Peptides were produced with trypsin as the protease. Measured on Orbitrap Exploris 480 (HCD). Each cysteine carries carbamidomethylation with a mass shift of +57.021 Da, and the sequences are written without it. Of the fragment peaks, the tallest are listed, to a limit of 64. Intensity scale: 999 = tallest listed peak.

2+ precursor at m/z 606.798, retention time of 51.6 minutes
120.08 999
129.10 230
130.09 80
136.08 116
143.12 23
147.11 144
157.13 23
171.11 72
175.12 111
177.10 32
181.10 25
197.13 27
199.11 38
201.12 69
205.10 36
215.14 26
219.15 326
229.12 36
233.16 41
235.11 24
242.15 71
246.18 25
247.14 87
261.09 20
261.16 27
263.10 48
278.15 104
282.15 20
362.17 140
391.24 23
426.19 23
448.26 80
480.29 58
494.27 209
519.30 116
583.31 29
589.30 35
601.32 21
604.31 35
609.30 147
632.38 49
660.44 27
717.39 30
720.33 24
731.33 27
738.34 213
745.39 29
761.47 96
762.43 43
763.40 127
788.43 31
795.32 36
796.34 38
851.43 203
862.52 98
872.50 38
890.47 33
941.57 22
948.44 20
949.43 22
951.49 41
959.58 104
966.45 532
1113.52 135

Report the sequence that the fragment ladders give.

The precursor's neutral mass is 1211.581 Da, given m/z 606.798 and charge 2+.

With water plus a proton (19.018) as the starting point, the y ladder from the C-terminus reads:
y1 175.12: +156.10 = R
y ion 494.27: +319.15 = a gap (could be R + Y, in either order)
y ion 609.30: +115.03 = D
y ion 738.34: +129.04 = E
y ion 851.43: +113.09 = L/I
y ion 966.45: +115.02 = D
y ion 1113.52: +147.07 = F
MH+ - last y ion: 99.07 = V

From the N-terminus, the b series, with one proton (1.007) as its origin:
b2 247.14: +246.13 = a gap (could be F + V, in either order)
b3 362.17: +115.03 = D

So far the sequence reads VFDLED[gap 319.15]R, with masses in place of the unread parts. Any L could be I.

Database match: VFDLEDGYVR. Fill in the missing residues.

319.15 Da is GYV, whose residues add up to 319.153.
Whole peptide: calculated 1211.582 Da, measured 1211.581.

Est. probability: 0.99
Ions assigned: 120.08 imm. F, 136.08 imm. Y, 175.12 y1+, 201.12 int. DL-CO, 219.15 a2+, 229.12 int. DL, 235.11 int. FD-CO, 247.14 b2+, 263.10 int. FD, 362.17 b3+, 494.27 y4+, 609.30 y5+, 720.33 y6-H2O+, 738.34 y6+, 851.43 y7+, 948.44 y8-H2O+, 949.43 y8-NH3+, 966.45 y8+, 1113.52 y9+